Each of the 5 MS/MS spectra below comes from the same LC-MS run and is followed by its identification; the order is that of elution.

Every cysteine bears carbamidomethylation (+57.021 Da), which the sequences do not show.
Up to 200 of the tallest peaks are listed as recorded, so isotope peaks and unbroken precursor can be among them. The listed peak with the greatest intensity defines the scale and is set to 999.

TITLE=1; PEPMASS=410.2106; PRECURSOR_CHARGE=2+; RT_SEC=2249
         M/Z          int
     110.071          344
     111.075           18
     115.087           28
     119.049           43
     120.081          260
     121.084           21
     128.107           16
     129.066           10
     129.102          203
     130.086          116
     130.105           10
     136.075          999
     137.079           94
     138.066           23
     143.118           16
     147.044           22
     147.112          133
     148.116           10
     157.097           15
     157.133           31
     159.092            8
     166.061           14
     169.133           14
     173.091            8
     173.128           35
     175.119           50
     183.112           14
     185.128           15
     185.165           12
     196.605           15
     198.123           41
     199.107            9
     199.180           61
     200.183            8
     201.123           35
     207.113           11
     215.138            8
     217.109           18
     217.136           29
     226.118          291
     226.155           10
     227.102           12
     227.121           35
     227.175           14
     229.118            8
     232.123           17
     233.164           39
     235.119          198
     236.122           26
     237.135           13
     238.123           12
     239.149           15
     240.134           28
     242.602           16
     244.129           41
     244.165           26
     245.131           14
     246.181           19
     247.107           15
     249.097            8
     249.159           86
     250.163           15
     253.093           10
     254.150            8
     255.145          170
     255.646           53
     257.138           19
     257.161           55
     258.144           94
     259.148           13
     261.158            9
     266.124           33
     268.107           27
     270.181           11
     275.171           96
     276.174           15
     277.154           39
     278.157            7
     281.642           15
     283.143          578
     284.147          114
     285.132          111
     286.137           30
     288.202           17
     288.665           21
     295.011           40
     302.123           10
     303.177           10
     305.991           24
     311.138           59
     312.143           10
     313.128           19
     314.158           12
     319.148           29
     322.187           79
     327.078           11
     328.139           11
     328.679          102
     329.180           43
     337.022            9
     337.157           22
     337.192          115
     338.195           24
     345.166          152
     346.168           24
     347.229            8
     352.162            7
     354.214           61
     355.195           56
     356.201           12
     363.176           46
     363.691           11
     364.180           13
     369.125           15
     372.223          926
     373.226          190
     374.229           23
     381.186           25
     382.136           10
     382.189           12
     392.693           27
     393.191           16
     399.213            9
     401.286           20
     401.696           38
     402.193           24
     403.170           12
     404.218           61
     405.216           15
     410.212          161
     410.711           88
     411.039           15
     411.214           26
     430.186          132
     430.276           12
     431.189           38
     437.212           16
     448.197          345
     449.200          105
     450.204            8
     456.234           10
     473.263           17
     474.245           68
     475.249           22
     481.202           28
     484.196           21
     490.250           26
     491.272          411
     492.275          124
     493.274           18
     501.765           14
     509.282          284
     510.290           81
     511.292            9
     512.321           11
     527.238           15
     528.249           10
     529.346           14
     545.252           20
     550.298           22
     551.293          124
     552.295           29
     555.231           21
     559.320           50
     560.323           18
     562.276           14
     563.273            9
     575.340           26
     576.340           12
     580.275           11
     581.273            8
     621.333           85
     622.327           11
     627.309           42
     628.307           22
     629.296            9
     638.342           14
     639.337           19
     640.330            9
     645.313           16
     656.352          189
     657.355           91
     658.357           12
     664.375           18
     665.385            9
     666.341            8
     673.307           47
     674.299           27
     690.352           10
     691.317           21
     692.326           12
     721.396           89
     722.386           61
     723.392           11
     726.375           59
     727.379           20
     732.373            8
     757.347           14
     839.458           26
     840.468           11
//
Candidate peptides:
1. YFHPQK (95%)
Fragment assignments: 136.075 = imm(Y), 372.223 = y3, 283.143 = a2, 491.272 = y4-H2O, 448.197 = b3, 110.071 = imm(H), 226.118 = internal-PQ, 509.282 = y4, 120.081 = imm(F), 129.102 = y1-H2O, 235.119 = internal-HP, 373.226 = y3 iso1, 656.352 = y5, 255.145 = y4 2+, 410.212 = precursor 2+, 147.112 = y1, 430.186 = b3-H2O, 492.275 = y4-H2O iso1, 130.086 = y1-NH3, 284.147 = a2 iso1, 285.132 = internal-FH, 449.200 = b3 iso1, 328.679 = y5 2+, 275.171 = y2, 137.079 = imm(Y) iso1, 258.144 = y2-NH3, 657.355 = y5 iso1, 410.711 = precursor 2+ iso1, 510.290 = y4 iso1, 354.214 = y3-H2O, 311.138 = b2, 355.195 = y3-NH3, 257.161 = y2-H2O, 255.646 = y4 2+ iso1, 673.307 = b5, 363.176 = internal-HPQ, 329.180 = y5 2+ iso1, 198.123 = internal-PQ-CO, 431.189 = b3-H2O iso1, 401.696 = precursor-NH3 2+, 227.121 = internal-PQ iso1, 286.137 = internal-FH iso1, 236.122 = internal-HP iso1, 411.214 = precursor 2+ iso2, 374.229 = y3 iso2, 337.157 = b5 2+, 121.084 = imm(F) iso1, 545.252 = b4, 257.138 = internal-FH-CO, 493.274 = y4-H2O iso2, 111.075 = imm(H) iso1, 645.313 = a5, 276.174 = y2 iso1, 527.238 = b4-H2O, 364.180 = internal-HPQ iso1, 259.148 = y2-NH3 iso1, 382.189 = internal-FHP, 356.201 = y3-NH3 iso1, 658.357 = y5 iso2, 130.105 = y1-H2O iso1, 148.116 = y1 iso1, 312.143 = b2 iso1, 511.292 = y4 iso2, 450.204 = b3 iso2

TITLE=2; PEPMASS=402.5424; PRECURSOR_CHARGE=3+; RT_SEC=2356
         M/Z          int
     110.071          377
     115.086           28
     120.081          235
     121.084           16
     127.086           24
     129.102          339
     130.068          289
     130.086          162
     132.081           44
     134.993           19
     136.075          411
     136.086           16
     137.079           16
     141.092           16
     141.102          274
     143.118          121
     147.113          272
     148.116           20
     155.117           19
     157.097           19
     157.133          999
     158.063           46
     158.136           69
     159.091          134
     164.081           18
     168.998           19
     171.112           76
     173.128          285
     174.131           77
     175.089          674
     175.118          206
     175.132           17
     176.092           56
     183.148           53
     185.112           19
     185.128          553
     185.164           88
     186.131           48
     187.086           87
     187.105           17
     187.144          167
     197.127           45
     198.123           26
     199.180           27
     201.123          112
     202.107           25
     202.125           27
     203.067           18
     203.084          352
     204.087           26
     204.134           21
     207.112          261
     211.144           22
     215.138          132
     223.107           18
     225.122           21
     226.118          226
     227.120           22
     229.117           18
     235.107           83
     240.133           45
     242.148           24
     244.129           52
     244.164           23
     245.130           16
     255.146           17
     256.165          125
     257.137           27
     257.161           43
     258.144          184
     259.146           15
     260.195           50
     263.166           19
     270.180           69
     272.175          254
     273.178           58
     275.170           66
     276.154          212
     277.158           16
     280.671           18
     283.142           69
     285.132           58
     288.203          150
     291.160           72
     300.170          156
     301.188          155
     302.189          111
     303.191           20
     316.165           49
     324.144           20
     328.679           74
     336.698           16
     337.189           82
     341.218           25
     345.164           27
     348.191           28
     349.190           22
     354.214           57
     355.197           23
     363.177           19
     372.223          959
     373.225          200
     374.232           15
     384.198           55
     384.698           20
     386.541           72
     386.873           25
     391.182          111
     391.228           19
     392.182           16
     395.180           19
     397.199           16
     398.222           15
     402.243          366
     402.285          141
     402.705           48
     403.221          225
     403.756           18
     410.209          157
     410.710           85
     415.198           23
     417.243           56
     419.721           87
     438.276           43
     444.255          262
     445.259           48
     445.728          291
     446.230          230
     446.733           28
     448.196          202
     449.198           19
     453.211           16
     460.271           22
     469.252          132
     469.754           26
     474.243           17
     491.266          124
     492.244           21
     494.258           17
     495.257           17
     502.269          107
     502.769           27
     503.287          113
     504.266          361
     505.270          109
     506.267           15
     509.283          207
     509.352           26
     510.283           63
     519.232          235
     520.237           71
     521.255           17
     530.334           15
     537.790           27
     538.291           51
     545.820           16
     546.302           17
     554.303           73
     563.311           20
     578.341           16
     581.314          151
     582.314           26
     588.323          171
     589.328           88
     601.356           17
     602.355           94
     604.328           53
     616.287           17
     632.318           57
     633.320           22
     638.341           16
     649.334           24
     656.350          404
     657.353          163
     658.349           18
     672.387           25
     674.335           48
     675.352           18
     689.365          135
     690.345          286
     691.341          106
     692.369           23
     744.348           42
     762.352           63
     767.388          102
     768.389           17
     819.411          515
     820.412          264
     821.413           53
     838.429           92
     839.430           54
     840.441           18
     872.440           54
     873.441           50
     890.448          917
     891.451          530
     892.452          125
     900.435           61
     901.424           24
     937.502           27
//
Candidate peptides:
1. MAIAYFHPQK (99%)
Fragment assignments: 372.223 = y3, 890.448 = y7, 175.089 = a2, 891.451 = y7 iso1, 819.411 = y6, 136.075 = imm(Y), 656.350 = y5, 110.071 = imm(H), 203.084 = b2, 129.102 = y1-H2O, 445.728 = y7 2+, 147.113 = y1, 820.412 = y6 iso1, 519.232 = internal-AYFH, 120.081 = imm(F), 446.230 = y7 2+ iso1, 509.283 = y4, 448.196 = internal-YFH, 373.225 = y3 iso1, 258.144 = y2-NH3, 657.353 = y5 iso1, 130.086 = y1-NH3, 410.209 = y6 2+, 256.165 = internal-AIA, 892.452 = y7 iso2, 502.269 = y8 2+, 410.710 = y6 2+ iso1, 328.679 = y5 2+, 520.237 = internal-AYFH iso1, 275.170 = y2, 510.283 = y4 iso1, 354.214 = y3-H2O, 176.092 = a2 iso1, 821.413 = y6 iso2, 316.165 = b3, 257.161 = y2-H2O, 348.191 = internal-IAY, 446.733 = y7 2+ iso2, 502.769 = y8 2+ iso1, 537.790 = y9 2+, 204.087 = b2 iso1, 355.197 = y3-NH3, 148.116 = y1 iso1, 449.198 = internal-YFH iso1, 363.177 = internal-HPQ, 521.255 = b9-H2O 2+, 255.146 = y4 2+, 495.257 = internal-IAYF, 137.079 = imm(Y) iso1, 121.084 = imm(F) iso1, 374.232 = y3 iso2, 259.146 = y2-NH3 iso1

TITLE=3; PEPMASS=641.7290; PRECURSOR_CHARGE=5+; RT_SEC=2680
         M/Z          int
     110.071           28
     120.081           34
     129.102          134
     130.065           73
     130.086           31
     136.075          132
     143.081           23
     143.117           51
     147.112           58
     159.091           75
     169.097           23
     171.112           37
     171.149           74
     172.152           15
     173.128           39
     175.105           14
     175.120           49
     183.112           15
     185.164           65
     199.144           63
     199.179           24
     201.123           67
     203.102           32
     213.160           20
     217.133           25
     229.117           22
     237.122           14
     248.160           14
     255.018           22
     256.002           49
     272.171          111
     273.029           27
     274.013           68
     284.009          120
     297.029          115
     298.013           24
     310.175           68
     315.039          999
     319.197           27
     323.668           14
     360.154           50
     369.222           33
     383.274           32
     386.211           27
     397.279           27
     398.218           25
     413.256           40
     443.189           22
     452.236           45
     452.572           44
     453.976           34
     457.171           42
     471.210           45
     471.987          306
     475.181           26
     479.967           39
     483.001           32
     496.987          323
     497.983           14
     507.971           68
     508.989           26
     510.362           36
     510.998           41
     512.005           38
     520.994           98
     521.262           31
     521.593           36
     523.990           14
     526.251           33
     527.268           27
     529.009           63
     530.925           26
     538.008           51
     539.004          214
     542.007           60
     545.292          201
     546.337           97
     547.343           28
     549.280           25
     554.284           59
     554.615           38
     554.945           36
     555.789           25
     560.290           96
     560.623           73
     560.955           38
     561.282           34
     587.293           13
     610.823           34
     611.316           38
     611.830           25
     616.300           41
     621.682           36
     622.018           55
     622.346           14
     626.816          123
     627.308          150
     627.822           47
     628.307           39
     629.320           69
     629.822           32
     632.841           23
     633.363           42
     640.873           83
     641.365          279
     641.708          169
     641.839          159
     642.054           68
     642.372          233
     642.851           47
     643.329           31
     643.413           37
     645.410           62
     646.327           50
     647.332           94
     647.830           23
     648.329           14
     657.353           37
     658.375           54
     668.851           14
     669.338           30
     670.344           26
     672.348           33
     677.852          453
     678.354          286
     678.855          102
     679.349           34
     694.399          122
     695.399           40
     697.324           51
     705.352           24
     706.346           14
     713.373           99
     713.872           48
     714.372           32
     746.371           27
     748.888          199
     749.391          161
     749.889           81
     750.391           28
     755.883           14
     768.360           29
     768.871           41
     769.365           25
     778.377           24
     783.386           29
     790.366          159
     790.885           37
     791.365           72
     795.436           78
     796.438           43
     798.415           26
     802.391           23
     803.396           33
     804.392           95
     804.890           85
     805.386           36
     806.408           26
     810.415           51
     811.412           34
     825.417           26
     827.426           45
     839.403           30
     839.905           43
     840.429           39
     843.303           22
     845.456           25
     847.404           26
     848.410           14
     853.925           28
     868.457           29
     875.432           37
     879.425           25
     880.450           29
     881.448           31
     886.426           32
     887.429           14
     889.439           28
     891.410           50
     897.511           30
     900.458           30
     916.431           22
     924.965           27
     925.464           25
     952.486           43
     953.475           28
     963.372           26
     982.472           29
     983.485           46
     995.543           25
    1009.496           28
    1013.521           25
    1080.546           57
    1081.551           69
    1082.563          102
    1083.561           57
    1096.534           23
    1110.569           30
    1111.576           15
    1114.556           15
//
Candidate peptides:
1. TVGCRLGKYKGGTCAVAAPFDTVHIPEATK (90%)
Fragment assignments: 677.852 = y12 2+, 678.354 = y12 2+ iso1, 545.292 = y5, 748.888 = y14 2+, 749.391 = y14 2+ iso1, 129.102 = y1-H2O, 136.075 = imm(Y), 678.855 = y12 2+ iso2, 713.373 = y13 2+, 749.889 = y14 2+ iso2, 795.436 = y7, 629.320 = y11 2+, 201.123 = b2, 147.112 = y1, 658.375 = y6, 697.324 = internal-PFDTVH, 360.154 = internal-PFD, 713.872 = y13 2+ iso1, 452.236 = y12 3+, 452.572 = y12 3+ iso1, 796.438 = y7 iso1, 173.128 = a2, 120.081 = imm(F), 714.372 = y13 2+ iso2, 629.822 = y11 2+ iso1, 130.086 = y1-NH3, 881.448 = b17-H2O 2+, 1110.569 = y10, 750.391 = y14 2+ iso3, 110.071 = imm(H), 319.197 = y3, 798.415 = y15 2+, 995.543 = y9, 398.218 = y7 2+, 555.789 = y10 2+, 1096.534 = b21-H2O 2+, 1111.576 = y10 iso1, 183.112 = b2-H2O, 248.160 = y2, 668.851 = y12-H2O 2+

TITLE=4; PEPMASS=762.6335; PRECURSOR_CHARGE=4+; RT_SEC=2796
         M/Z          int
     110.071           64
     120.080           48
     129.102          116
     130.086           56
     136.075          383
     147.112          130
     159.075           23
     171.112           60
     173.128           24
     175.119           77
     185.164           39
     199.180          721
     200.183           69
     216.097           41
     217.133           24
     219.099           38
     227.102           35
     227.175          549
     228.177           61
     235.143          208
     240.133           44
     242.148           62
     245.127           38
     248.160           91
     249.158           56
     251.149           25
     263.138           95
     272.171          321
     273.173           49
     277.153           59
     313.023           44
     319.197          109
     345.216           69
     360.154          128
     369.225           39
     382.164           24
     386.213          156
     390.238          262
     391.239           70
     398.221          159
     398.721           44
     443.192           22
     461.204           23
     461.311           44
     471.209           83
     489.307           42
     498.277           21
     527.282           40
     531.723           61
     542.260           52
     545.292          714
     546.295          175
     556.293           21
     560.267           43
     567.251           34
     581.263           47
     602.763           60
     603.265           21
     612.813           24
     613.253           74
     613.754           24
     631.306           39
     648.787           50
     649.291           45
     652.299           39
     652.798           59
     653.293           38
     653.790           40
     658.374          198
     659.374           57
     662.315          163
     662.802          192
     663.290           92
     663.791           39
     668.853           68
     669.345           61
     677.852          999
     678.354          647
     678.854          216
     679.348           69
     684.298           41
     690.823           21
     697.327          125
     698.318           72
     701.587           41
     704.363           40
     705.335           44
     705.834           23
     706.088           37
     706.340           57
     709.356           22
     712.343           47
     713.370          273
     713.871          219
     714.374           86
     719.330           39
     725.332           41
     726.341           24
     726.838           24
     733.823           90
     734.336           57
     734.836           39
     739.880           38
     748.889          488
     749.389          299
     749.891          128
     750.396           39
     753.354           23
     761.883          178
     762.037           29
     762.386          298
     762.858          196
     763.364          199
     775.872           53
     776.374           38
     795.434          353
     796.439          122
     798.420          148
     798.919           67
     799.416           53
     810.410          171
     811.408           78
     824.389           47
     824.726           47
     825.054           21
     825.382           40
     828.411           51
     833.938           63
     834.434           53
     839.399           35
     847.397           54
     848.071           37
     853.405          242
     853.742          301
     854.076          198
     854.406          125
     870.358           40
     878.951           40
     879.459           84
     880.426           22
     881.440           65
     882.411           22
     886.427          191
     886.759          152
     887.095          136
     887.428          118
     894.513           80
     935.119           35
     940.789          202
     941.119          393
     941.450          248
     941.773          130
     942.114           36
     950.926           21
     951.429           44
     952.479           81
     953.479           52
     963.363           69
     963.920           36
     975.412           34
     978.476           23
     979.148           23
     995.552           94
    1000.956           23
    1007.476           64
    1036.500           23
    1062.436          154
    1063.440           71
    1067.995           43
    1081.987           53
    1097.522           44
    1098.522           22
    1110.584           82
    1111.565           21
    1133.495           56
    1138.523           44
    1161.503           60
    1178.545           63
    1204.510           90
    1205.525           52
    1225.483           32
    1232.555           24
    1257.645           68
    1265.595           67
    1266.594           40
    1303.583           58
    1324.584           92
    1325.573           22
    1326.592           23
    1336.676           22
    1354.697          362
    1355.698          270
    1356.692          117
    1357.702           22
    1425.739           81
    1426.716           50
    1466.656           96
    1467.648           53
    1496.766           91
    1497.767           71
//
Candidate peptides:
1. (carb)-GCRLGKYKGGTCAVAAPFDTVHIPEATK (98%)
Fragment assignments: 677.852 = y12 2+, 545.292 = y5, 678.354 = y12 2+ iso1, 748.889 = y14 2+, 136.075 = imm(Y), 1354.697 = y12, 795.434 = y7, 749.389 = y14 2+ iso1, 713.370 = y13 2+, 1355.698 = y12 iso1, 713.871 = y13 2+ iso1, 678.854 = y12 2+ iso2, 658.374 = y6, 546.295 = y5 iso1, 398.221 = y7 2+, 798.420 = y15 2+, 147.112 = y1, 360.154 = internal-PFD, 749.891 = y14 2+ iso2, 697.327 = internal-PFDTVH, 796.439 = y7 iso1, 1356.692 = y12 iso2, 129.102 = y1-H2O, 319.197 = y3, 995.552 = y9, 248.160 = y2, 1496.766 = y14, 714.374 = y13 2+ iso2, 1110.584 = y10, 1425.739 = y13, 1497.767 = y14 iso1, 668.853 = y12-H2O 2+, 1257.645 = y11, 798.919 = y15 2+ iso1, 110.071 = imm(H), 833.938 = y16 2+, 242.148 = internal-AVA, 669.345 = y12-NH3 2+, 171.112 = internal-LG, 659.374 = y6 iso1, 130.086 = y1-NH3, 834.434 = y16 2+ iso1, 799.416 = y15 2+ iso2, 120.080 = imm(F), 240.133 = internal-AAP, 398.721 = y7 2+ iso1, 560.267 = internal-PFDTV, 216.097 = internal-GGT, 704.363 = y13-H2O 2+, 527.282 = y5-H2O, 750.396 = y14 2+ iso3, 245.127 = internal-PF, 739.880 = y14-H2O 2+, 227.102 = internal-PE, 251.149 = internal-HI, 726.838 = b13 2+, 217.133 = internal-PF-CO, 461.204 = internal-PFDT, 159.075 = internal-GT, 1336.676 = y12-H2O, 1357.702 = y12 iso3, 556.293 = y16 3+, 498.277 = y9 2+

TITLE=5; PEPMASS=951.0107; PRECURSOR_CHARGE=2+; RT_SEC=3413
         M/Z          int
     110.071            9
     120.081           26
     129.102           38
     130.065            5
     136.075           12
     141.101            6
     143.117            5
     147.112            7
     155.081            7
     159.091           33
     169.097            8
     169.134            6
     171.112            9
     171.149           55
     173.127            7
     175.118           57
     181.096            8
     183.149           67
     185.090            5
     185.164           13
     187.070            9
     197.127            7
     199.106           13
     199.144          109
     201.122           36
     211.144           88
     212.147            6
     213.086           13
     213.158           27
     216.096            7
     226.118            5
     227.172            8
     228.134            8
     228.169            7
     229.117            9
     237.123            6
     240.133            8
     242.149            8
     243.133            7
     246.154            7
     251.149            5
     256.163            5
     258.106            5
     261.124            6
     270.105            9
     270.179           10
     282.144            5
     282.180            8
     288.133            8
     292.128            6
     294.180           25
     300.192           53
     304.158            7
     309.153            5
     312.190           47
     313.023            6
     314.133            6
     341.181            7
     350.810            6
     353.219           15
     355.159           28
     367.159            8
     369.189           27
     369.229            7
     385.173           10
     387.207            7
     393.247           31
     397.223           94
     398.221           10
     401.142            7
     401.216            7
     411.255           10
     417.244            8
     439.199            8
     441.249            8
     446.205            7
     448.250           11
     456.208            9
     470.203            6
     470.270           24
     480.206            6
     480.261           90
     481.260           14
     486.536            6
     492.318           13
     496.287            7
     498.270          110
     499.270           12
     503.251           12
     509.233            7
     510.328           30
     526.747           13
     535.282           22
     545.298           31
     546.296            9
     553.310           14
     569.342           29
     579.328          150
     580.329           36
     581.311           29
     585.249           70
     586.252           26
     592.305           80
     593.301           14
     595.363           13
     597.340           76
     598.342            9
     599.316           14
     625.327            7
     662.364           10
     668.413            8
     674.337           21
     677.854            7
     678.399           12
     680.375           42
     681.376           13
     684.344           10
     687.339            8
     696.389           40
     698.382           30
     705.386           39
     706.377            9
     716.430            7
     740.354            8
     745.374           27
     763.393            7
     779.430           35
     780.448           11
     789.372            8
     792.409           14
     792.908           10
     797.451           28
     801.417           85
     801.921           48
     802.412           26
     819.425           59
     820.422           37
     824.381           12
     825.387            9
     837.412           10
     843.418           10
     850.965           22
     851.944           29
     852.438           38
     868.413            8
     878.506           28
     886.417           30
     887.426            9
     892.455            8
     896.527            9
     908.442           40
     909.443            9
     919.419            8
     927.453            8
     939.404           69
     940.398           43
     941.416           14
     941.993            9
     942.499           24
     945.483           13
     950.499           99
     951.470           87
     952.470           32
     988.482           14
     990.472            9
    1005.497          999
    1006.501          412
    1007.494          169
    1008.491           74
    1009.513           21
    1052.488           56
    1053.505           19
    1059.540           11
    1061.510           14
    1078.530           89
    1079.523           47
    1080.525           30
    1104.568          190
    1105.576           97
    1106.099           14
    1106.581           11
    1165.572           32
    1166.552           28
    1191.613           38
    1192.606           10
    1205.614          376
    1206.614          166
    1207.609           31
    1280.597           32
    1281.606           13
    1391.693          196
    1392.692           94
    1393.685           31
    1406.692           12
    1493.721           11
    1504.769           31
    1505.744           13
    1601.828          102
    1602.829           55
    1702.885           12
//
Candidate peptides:
1. VVTPLWTVPYAEQLER (99%)
Fragment assignments: 1005.497 = y8, 1006.501 = y8 iso1, 1205.614 = y10, 1391.693 = y11, 1104.568 = y9, 1206.614 = y10 iso1, 498.270 = internal-TPLW, 199.144 = b2, 1601.828 = y13, 1105.576 = y9 iso1, 1392.692 = y11 iso1, 397.223 = internal-PLW, 211.144 = internal-PL, 801.417 = y13 2+, 597.340 = internal-PLWTV, 183.149 = internal-PL-CO, 175.118 = y1, 1602.829 = y13 iso1, 171.149 = a2, 300.192 = b3, 801.921 = y13 2+ iso1, 312.190 = internal-TPL, 908.442 = y7, 852.438 = y14 2+ iso1, 201.122 = internal-VT, 779.430 = b7-H2O, 159.091 = imm(W), 545.298 = y4, 1207.609 = y10 iso2, 1504.769 = y12, 1393.685 = y11 iso2, 510.328 = b5, 851.944 = y14 2+, 797.451 = b7, 878.506 = b8-H2O, 745.374 = y6, 294.180 = internal-TPL-H2O, 942.499 = precursor-NH3 2+, 674.337 = y5, 988.482 = y8-NH3, 792.409 = y13-H2O 2+, 492.318 = b5-H2O, 199.106 = internal-TP, 136.075 = imm(Y), 678.399 = b6-H2O, 503.251 = y8 2+, 499.270 = internal-TPLW iso1, 1702.885 = y14, 1106.581 = y9 iso2, 792.908 = y13-H2O 2+ iso1, 843.418 = y14-NH3 2+, 598.342 = internal-PLWTV iso1, 171.112 = internal-TP-CO, 896.527 = b8, 941.993 = precursor-H2O 2+, 546.296 = y4 iso1, 909.443 = y7 iso1, 687.339 = y11-H2O 2+, 288.133 = internal-WT, 417.244 = y3, 282.180 = b3-H2O, 892.455 = y15-H2O 2+, 181.096 = internal-TP-H2O, 242.149 = internal-QL, 243.133 = internal-LE, 197.127 = internal-VP, 173.127 = internal-VT-CO, 401.216 = internal-LWT, 304.158 = y2, 261.124 = internal-PY, 169.134 = internal-VP-CO, 212.147 = internal-PL iso1, 258.106 = internal-EQ

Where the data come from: Organism of origin: Homo sapiens. Ion dissociation was performed by HCD.